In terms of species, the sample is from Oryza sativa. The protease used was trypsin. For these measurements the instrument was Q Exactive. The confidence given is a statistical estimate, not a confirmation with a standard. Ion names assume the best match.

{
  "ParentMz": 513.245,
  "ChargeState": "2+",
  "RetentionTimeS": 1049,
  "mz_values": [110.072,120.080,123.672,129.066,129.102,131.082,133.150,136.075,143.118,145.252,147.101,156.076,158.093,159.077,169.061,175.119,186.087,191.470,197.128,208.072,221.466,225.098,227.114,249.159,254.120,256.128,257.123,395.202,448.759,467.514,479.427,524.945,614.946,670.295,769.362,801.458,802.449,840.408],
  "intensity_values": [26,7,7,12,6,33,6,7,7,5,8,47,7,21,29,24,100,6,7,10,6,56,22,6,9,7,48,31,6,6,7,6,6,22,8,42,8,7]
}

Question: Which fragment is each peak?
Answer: 110.072 imm H | 156.076 y1 | 158.093 a2 | 169.061 b2-NH3 | 186.087 b2 | 227.114 y2 | 256.128 int. SPA | 257.123 b3 | 395.202 y4 | 670.295 y7 | 769.362 y8 | 840.408 y9

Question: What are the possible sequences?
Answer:
  GQAVGMSPAAH | 0.99

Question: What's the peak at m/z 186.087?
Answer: The signal at m/z 186.087 is annotated b2: the first 2 residues (GQ), charge 1+.

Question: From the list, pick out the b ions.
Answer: b2 and b3.

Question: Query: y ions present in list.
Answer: y1, y2, y4, y7, y8 and y9.

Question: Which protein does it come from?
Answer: Os02g0779200 protein (Os02g0779200, Q0DX23), residues 249 to 259.